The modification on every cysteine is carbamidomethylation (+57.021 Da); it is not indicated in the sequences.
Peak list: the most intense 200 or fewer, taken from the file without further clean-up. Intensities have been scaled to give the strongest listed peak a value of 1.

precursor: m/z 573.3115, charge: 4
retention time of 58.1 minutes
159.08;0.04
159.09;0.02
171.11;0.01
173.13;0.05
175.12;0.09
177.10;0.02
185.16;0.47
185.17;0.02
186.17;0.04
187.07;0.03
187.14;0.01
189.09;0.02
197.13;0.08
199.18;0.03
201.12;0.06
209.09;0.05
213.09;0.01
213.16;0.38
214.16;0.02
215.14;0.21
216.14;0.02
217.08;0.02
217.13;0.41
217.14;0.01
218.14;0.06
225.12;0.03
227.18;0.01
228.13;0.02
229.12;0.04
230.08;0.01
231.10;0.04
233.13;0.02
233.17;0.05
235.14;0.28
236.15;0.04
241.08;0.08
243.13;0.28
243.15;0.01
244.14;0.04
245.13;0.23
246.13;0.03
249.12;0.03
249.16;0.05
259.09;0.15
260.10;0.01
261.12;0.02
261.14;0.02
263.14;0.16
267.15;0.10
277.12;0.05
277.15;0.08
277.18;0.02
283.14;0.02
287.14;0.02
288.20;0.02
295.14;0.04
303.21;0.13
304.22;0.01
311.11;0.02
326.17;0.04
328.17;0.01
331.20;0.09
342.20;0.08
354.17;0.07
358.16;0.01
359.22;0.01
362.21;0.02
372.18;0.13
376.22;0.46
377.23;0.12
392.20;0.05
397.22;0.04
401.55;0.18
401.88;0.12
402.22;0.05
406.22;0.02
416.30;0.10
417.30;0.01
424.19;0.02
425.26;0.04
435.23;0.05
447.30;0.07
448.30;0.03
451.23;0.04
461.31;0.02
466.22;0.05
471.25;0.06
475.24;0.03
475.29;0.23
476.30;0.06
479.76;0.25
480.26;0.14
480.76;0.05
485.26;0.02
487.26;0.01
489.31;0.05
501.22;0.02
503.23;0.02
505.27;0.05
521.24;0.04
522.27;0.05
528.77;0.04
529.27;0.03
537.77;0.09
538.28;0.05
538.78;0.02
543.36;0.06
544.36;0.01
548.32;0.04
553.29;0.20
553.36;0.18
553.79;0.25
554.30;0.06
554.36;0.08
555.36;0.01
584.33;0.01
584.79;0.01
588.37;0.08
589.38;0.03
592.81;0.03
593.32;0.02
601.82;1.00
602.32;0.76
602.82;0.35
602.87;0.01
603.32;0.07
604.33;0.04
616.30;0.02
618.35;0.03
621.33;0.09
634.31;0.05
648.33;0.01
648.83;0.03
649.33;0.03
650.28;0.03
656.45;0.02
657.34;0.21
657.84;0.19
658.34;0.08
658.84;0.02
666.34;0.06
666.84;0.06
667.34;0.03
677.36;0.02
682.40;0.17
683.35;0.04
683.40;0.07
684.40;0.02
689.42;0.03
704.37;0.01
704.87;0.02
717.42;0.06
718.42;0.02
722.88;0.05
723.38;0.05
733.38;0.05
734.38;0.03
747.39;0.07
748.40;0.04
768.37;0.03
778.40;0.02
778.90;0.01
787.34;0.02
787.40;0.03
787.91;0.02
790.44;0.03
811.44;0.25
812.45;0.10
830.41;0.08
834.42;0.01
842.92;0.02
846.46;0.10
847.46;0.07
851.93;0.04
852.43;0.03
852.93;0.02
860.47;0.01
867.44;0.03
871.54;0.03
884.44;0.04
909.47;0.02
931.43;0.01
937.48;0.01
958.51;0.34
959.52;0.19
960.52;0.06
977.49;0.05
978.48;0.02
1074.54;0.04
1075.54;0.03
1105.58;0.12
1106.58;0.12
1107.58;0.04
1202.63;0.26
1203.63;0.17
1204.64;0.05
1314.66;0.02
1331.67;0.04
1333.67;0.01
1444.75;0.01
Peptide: VLYVIEELEPFFEEHIRK
ID confidence: near certain
Theoretical neutral mass: 2289.2045 Da | Share of listed intensity explained: 82% | Bonds covered: 15 of 17 | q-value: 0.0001 | Protein match: Indolepyruvate oxidoreductase subunit IorA (Cthe_0613, A3DD19) | Position in protein: 296-313 | Precursor neutral mass: 2289.217 Da
Fragment matches:
303.21 → y2
416.30 → y3
553.36 → y4
277.18 → y4^2
682.40 → y5
228.13 → y5^3
811.44 → y6
406.22 → y6^2
958.51 → y7
479.76 → y7^2
1105.58 → y8
553.29 → y8^2
1202.63 → y9
601.82 → y9^2
401.55 → y9^3
1331.67 → y10
666.34 → y10^2
1444.75 → y11
722.88 → y11^2
787.40 → y12^2
851.93 → y13^2
213.16 → b2
376.22 → b3
475.29 → b4
588.37 → b5
717.42 → b6
846.46 → b7
397.22 → y6-H2O^2
471.25 → y7-NH3^2
592.81 → y9-H2O^2
657.34 → y10-H2O^2
778.40 → y12-H2O^2
842.92 → y13-H2O^2
185.16 → a2
447.30 → a4
689.42 → a6
215.14 → internal-IE-CO
217.13 → internal-PF-CO
225.12 → internal-IE-H2O
231.10 → internal-EE-CO
235.14 → internal-YV-CO
241.08 → internal-EE-H2O
243.13 → internal-IE
245.13 → internal-PF
249.12 → internal-FE-CO
249.16 → internal-LY-CO
259.09 → internal-EE
263.14 → internal-YV
267.15 → internal-FF-CO
277.12 → internal-FE
277.15 → internal-LY
295.14 → internal-FF
342.20 → internal-VIE
354.17 → internal-IEE-H2O
372.18 → internal-IEE
392.20 → internal-PFF
424.19 → internal-FFE
485.26 → internal-IEEL
487.26 → internal-LEPF
489.31 → internal-LYVI
501.22 → internal-EELE
505.27 → internal-YVIE
521.24 → internal-EPFF
650.28 → internal-PFFEE
787.34 → internal-PFFEEH
186.17 → a2+i
214.16 → b2+i
216.14 → internal-IE-CO+i
218.14 → internal-PF-CO+i
236.15 → internal-YV-CO+i
244.14 → internal-IE+i
246.13 → internal-PF+i
260.10 → internal-EE+i
304.22 → y2+i
377.23 → b3+i
401.88 → y9^3+i
402.22 → y9^3+2i
417.30 → y3+i
448.30 → a4+i
476.30 → b4+i
480.26 → y7^2+i
480.76 → y7^2+2i
553.79 → y8^2+i
554.30 → y8^2+2i
554.36 → y4+i
555.36 → y4+2i
589.38 → b5+i
593.32 → y9-H2O^2+i
602.32 → y9^2+i
602.82 → y9^2+2i
603.32 → y9^2+3i
657.84 → y10-H2O^2+i
658.34 → y10-H2O^2+2i
658.84 → y10-H2O^2+3i
666.84 → y10^2+i
667.34 → y10^2+2i
683.40 → y5+i
684.40 → y5+2i
718.42 → b6+i
723.38 → y11^2+i
778.90 → y12-H2O^2+i
787.91 → y12^2+i
812.45 → y6+i
847.46 → b7+i
852.43 → y13^2+i
852.93 → y13^2+2i
959.52 → y7+i
960.52 → y7+2i
1106.58 → y8+i
1107.58 → y8+2i
1203.63 → y9+i
1204.64 → y9+2i

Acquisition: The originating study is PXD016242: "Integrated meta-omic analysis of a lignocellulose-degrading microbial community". Sample conditions: organism: SEM1b microbial consortium (Ruminiclostridium thermocellum, Coprothermobacter proteolyticus, Methanothermobacter thermautotrophicus and others); material: cells from culture; medium: spruce cellulose medium; time: 23 h. Protease: trypsin. The measurements used Q Exactive as the mass spectrometer and HCD for fragmentation.